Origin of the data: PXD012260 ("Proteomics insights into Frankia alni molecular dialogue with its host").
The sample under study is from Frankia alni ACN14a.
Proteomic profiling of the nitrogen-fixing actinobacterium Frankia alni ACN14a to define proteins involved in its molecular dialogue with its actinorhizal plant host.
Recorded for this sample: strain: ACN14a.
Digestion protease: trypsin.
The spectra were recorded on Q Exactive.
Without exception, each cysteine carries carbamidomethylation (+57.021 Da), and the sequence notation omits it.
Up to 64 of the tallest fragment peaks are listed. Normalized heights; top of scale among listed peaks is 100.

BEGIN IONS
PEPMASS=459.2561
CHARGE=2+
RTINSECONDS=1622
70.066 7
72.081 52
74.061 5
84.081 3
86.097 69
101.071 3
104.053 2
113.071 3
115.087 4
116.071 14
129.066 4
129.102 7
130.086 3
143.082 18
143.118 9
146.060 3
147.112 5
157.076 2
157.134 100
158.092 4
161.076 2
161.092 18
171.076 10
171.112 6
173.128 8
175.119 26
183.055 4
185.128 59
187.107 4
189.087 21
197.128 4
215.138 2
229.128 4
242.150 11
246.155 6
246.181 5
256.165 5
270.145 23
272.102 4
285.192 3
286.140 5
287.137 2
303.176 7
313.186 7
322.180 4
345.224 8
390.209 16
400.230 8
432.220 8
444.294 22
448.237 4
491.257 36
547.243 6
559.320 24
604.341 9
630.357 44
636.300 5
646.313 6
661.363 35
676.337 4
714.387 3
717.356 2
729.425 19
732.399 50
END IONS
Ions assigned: 72.081 -> V immonium, 74.061 -> T immonium, 158.092 -> y1-NH3, 161.092 -> a2, 171.076 -> b2-H2O, 175.119 -> y1, 189.087 -> b2, 229.128 -> y2-NH3, 246.155 -> y2, 270.145 -> b3-H2O, 286.140 -> VAD internal, 345.224 -> y3, 444.294 -> y4, 559.320 -> y5, 630.357 -> y6, 729.425 -> y7
Proposed sequence: STVADVVAR [high, 99%]
PTMs: none
Molecular formula: C38H68N12O14
Theoretical neutral mass: 916.4978 Da
Precursor mass error: -0.2 ppm
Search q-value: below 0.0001
Source protein: Transcriptional regulator (FRAAL0711, Q0RSS5)
Observed mass: 916.498 Da
Order not shown by the fragments: S1-T2